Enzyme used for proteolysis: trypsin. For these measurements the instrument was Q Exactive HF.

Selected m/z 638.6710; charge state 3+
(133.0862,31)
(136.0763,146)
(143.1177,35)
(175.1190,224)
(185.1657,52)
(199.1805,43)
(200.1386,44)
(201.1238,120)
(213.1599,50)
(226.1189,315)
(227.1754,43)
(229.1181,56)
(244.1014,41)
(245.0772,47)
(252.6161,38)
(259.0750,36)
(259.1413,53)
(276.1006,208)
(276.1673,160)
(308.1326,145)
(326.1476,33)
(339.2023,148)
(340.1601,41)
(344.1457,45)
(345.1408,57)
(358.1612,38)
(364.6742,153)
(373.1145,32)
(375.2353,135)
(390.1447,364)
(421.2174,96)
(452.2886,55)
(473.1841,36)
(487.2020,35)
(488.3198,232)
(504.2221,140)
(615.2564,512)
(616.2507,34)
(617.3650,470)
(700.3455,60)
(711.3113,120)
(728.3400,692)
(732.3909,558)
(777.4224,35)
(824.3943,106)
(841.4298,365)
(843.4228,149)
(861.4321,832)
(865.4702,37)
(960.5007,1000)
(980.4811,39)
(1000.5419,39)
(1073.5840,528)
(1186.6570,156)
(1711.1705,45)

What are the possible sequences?
M[Oxidation]QNPQILIVEDELVTR, 0.99

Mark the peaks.
* 175.1190 = y1
* 185.1657 = internal IV-CO
* 199.1805 = internal IL-CO
* 201.1238 = internal VT
* 213.1599 = internal IV
* 226.1189 = internal PQ
* 227.1754 = internal IL
* 229.1181 = internal VE
* 245.0772 = internal ED
* 259.0750 = b2-NH3
* 259.1413 = y2-NH3
* 276.1006 = b2
* 276.1673 = y2
* 326.1476 = b3-CH4SO
* 339.2023 = internal PQI
* 340.1601 = internal QNP
* 344.1457 = internal VED
* 358.1612 = internal DEL
* 373.1145 = b3-NH3
* 375.2353 = y3
* 390.1447 = b3
* 452.2886 = internal PQIL
* 487.2020 = b4
* 488.3198 = y4
* 615.2564 = b5
* 617.3650 = y5
* 700.3455 = a6
* 711.3113 = b6-NH3
* 728.3400 = b6
* 732.3909 = y6
* 777.4224 = b7-CH4SO
* 824.3943 = b7-NH3
* 841.4298 = b7
* 843.4228 = y7-H2O
* 861.4321 = y7
* 960.5007 = y8
* 1073.5840 = y9

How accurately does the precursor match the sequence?
We calculate m/z 638.6715, so the error is -0.9 ppm.

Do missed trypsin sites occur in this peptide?
None present.

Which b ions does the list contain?
b2, b3, b4, b5, b6 and b7.